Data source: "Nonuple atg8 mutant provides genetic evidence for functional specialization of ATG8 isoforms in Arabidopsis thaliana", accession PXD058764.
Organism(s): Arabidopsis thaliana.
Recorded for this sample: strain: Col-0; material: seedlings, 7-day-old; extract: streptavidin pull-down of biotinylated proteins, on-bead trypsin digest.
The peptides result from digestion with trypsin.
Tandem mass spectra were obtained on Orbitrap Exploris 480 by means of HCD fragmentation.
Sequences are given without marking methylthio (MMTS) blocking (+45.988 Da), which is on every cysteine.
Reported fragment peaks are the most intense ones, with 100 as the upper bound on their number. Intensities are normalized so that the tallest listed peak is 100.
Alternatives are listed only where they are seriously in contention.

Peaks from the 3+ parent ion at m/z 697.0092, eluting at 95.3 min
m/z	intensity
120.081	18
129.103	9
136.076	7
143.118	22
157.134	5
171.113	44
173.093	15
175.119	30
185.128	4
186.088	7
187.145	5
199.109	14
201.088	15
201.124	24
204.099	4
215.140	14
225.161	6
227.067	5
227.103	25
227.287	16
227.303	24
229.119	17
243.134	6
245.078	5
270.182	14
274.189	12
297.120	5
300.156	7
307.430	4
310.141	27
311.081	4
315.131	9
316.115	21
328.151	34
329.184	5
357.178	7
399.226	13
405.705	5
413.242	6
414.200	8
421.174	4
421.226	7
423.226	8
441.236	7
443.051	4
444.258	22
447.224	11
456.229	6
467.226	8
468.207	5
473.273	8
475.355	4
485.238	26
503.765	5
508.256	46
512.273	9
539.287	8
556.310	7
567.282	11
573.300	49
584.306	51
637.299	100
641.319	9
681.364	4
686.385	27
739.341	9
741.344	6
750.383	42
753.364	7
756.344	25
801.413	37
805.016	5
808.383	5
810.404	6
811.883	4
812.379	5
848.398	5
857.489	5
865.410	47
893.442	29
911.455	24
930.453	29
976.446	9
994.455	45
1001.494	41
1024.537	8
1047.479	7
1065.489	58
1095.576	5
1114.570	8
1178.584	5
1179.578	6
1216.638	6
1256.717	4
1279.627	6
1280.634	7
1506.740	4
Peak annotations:
y1 +R	175.12
y2 +V	274.19
y3 +M[+15.9949]	421.23
y4 +S	508.26
y5 +E	637.30
y6 +I	750.38
y7 +D	865.41
y8 +E	994.46
y9 +A	1065.49
y10 +I	1178.58
y11 +T	1279.63
y13(2+) +PE	753.36
b2 +VA	171.11
b3 +V	270.18
b4 +E	399.23
b6 +GQ	584.31
b7 +P	681.36
b8 +E	810.40
b9 +T	911.46
b10 +I	1024.54
b11 +A	1095.58
y4-CH4SO	444.26
y5-CH4SO	573.30
y6-CH4SO	686.39
y7-CH4SO	801.41
y8-CH4SO	930.45
y8-H2O	976.45
y9-CH4SO	1001.49
y9-H2O	1047.48
y14-H2O(2+)	808.38
b6-NH3	567.28
b9-H2O	893.44
a2	143.12
a6	556.31
int IA-CO	157.13
int AE-CO	173.09
int IA	185.13
int GQ	186.09
int TI-CO	187.15
int PE-CO	199.11
int AE	201.09
int VE-CO	201.12
int TI	215.14
int ED-H2O	227.07
int PE	227.10
int VE	229.12
int IE	243.13
int ED	245.08
int EGQ-H2O	297.12
int AVE	300.16
int PET-H2O	310.14
int EGQ	315.13
int AED	316.12
int PET	328.15
int AVEG	357.18
int VEGQ	414.20
int PETI	441.24
int PETIA	512.27
int PETIAE	641.32
y10+i	1179.58
y11+i	1280.63
Rank 1: VAVEGQPETIAEDIESM[+15.9949]VR (secure)
Elemental formula: C87H145N23O34S | Backbone bonds with an ion: 16 of 18 | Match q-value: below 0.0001 | Order not fixed by the main ion series: V1-A2, G5-Q6